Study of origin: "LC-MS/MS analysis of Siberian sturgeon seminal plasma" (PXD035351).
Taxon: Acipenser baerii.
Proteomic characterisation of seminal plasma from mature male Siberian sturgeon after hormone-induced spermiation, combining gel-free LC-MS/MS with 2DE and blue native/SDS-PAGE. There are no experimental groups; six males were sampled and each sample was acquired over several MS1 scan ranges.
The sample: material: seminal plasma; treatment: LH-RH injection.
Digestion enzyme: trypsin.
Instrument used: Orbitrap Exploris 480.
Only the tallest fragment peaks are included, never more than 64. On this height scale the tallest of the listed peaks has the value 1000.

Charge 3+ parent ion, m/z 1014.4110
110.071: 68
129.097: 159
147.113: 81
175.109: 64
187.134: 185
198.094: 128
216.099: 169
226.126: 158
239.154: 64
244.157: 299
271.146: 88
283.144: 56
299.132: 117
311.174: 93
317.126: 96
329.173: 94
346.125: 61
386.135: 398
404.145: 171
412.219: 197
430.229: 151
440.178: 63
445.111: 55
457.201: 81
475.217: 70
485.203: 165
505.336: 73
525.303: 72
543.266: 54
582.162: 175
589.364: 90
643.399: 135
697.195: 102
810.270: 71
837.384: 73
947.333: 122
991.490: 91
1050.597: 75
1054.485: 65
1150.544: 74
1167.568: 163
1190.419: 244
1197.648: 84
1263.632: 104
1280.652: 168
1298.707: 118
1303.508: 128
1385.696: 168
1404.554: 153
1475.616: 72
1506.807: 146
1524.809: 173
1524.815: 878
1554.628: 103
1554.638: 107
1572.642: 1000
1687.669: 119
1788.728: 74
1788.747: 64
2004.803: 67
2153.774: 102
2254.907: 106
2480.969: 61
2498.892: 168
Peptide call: LTNTIDETC[Methylthio]SETDPATINEHIDHC[Methylthio]C[Methylthio]K
How sure: confident
PTMs: methylthio (MMTS) blocking on C9, methylthio (MMTS) blocking on C24 and methylthio (MMTS) blocking on C25; Backbone bonds with an ion: 17 of 25; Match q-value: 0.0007; Observed mass: 3040.211 Da; Residues the ladder does not order: L1-T4, D6-T8, S10-E11, N18-E19
Peak assignments: 110.071 is imm. H, 147.113 is y_1, 311.174 is b_3-18, 346.125 is internal-DET, 412.219 is b_4-18, 430.229 is b_4, 445.111 is y_3, 525.303 is b_5-18, 582.162 is y_4, 697.195 is y_5, 810.270 is y_6, 947.333 is y_7, 1190.419 is y_9, 1303.508 is y_10, 1404.554 is y_11, 1475.616 is y_12, 1554.628 is y_13-18, 1572.642 is y_13, 1687.669 is y_14, 1788.728 is y_15, 2004.803 is y_17, 2153.774 is y_18, 2498.892 is y_21